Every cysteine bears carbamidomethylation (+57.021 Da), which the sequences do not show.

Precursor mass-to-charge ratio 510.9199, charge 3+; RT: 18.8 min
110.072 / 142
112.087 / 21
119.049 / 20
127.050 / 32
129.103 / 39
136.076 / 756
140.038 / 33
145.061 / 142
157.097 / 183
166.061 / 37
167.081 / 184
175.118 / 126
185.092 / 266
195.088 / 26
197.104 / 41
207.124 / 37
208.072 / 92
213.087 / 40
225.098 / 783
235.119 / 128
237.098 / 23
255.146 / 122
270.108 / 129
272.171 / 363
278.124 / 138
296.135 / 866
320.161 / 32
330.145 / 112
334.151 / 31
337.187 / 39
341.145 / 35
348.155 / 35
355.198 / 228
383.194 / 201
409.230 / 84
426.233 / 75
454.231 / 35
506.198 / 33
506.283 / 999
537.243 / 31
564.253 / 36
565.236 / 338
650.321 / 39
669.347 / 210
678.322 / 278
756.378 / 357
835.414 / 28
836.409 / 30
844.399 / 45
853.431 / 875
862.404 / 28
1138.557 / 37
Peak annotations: y_1 (175.118), y_2 (272.171), y_3 (409.230), y_4 (506.283), y_5 (669.347), y_6 (756.378), y_7 (853.431), y_10 (1138.557), b_2 (225.098), b_3 (296.135), b_6 (565.236), b_7 (678.322), b_9 (862.404), y_2-NH3 (255.146), y_7-H2O (835.414), y_7-NH3 (836.409), b_3-H2O (278.124), b_9-H2O (844.399), a_2 (197.104), a_6 (537.243), a_7 (650.321), int PS-CO (157.097), int PS-H2O (167.081), int PS (185.092), int PH-CO (207.124), int PN(deam) (213.087), int PH (235.119), int PN(deam)G (270.108), int PSY-H2O (330.145), int APN(deam)G (341.145), int PSY (348.155), int GIPS (355.198), int PN(deam)GI (383.194), imm H (110.072), imm R-NH3 (112.087), imm Y (136.076)
Hits:
  SHAPN(deam)GIPSYPHPR (90%)
Chemical formula: C68H99N21O20
Theoretical neutral mass: 1529.7375 Da
Error: +0.2 ppm
Explained intensity: 92%
Bonds covered: 11 of 13
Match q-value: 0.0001
Order not fixed by the main ion series: S1-H2, N5-G6

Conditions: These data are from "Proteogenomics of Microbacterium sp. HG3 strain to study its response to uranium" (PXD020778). The sample material stems from Microbacterium sp. Sample conditions: strain: HG3. Proteins were cut into peptides with trypsin. Instrument: Q Exactive HF.